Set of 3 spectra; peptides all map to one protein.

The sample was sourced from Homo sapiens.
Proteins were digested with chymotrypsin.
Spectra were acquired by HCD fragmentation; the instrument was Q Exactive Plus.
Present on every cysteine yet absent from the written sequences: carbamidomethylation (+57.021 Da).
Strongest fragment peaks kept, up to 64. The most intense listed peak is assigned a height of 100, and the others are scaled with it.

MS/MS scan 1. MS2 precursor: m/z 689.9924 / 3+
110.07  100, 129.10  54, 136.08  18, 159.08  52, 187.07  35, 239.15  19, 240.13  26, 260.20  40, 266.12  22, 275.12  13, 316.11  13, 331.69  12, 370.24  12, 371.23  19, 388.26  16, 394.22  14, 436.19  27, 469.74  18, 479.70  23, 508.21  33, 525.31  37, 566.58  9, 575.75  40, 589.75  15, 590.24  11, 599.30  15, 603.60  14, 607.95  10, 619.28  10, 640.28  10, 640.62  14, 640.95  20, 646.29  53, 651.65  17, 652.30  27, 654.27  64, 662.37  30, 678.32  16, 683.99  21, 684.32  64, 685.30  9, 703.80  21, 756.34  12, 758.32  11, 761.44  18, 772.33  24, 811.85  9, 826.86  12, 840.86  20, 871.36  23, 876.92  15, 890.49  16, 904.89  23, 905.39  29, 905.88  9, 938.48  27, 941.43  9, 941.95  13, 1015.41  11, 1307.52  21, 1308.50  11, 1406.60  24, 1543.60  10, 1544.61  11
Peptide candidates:
1) DAEFRHDSGYEVHHQKL, 0.99
Peak assignments: y2 +KL at 260.20, y3 +Q at 388.26, y4 +H at 525.31, y5 +H at 662.37, y5^2+ at 331.69, y6 +V at 761.44, y7 +E at 890.49, y10^2+ +SGY at 599.30, y14^2+ at 876.92, y16^3+ +AE at 651.65, b2 +DA at 187.07, b3 +E at 316.11, b5 +FR at 619.28, b6 +H at 756.34, b7 +D at 871.36, b7^2+ at 436.19, b8^2+ +S at 479.70, b9 +G at 1015.41, b9^2+ at 508.21, b10^2+ +Y at 589.75, b11 +E at 1307.52, b11^2+ at 654.27, b12 +V at 1406.60, b12^2+ at 703.80, b13^2+ +H at 772.33, b14^2+ +H at 840.86, b15^2+ +Q at 904.89, y3-H2O at 370.24, y3-NH3 at 371.23, a2 at 159.08, precursor-H2O^3+ at 683.99, precursor-NH3^3+ at 684.32, int. HQ at 266.12, int. HH at 275.12, int. HQK at 394.22, Imm-H at 110.07, Imm-Y at 136.08, b15^2+ iso1 at 905.39

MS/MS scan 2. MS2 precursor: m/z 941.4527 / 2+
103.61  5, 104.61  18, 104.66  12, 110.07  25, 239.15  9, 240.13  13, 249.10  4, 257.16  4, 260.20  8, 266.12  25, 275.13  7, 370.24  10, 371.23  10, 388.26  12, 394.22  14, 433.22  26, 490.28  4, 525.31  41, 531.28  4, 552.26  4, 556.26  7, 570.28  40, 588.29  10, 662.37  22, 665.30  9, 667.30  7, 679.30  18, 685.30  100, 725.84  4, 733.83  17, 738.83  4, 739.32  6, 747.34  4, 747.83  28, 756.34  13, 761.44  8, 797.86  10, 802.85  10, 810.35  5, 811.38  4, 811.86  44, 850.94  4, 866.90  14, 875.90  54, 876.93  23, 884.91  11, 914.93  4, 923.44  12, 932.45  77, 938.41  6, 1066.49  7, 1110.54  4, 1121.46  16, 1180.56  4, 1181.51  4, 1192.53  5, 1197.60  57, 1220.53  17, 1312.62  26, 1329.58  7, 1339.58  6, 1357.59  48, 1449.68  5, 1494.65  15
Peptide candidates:
1) EFRHDSGYEVHHQKL, 0.99
Peak assignments: y2 +KL at 260.20, y3 +Q at 388.26, y4 +H at 525.31, y5 +H at 662.37, y6 +V at 761.44, y10 at 1197.60, y11 +D at 1312.62, y12 +H at 1449.68, y14^2+ +FR at 876.93, b3 +EFR at 433.22, b4 +H at 570.28, b5 +D at 685.30, b9 at 1121.46, b10 +V at 1220.53, b11 +H at 1357.59, b11^2+ at 679.30, b12 +H at 1494.65, b12^2+ at 747.83, b13^2+ +Q at 811.86, b14^2+ +K at 875.90, y3-H2O at 370.24, y3-NH3 at 371.23, b4-H2O at 552.26, b5-H2O at 667.30, b11-H2O at 1339.58, b12-H2O^2+ at 738.83, b13-H2O^2+ at 802.85, b14-H2O^2+ at 866.90, a10 at 1192.53, precursor-H2O^2+ at 932.45, int. QK at 257.16, int. HQ at 266.12, int. HH at 275.13, int. HQK at 394.22, int. HHQK at 531.28, int. FRHD at 556.26, Imm-H at 110.07, b12-H2O^2+ iso1 at 739.32

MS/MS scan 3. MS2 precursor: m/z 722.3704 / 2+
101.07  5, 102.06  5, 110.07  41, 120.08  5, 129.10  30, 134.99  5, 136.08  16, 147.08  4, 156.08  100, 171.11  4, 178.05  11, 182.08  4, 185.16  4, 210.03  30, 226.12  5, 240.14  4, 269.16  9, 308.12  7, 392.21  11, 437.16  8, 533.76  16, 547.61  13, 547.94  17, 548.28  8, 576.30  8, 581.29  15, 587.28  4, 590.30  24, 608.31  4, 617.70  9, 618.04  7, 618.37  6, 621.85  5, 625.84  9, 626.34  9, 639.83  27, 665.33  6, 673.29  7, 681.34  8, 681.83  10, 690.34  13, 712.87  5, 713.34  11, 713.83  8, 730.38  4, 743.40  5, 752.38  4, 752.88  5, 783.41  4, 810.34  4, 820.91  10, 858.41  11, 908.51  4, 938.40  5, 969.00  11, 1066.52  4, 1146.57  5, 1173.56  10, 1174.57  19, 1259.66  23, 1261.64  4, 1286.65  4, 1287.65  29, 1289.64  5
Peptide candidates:
1) SGYEVHHQKLVF, 0.99
Peak assignments: y7 at 908.51, b3 +SGY at 308.12, b4 +E at 437.16, b6 +VH at 673.29, b7 +H at 810.34, b8 +Q at 938.40, b9 +K at 1066.52, b9^2+ at 533.76, b10^2+ +L at 590.30, b11^2+ +V at 639.83, b10-H2O^2+ at 581.29, b11-NH3 at 1261.64, Imm-Q at 101.07, Imm-E at 102.06, Imm-H at 110.07, Imm-F at 120.08, Imm-Y at 136.08

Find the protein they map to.
Amyloid-beta precursor protein (APP, P05067).

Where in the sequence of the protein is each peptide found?
DAEFRHDSGYEVHHQKL (672-688), EFRHDSGYEVHHQKL (674-688), SGYEVHHQKLVF (679-690).

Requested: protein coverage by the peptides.
Out of 770 residues, 19; that is 2%.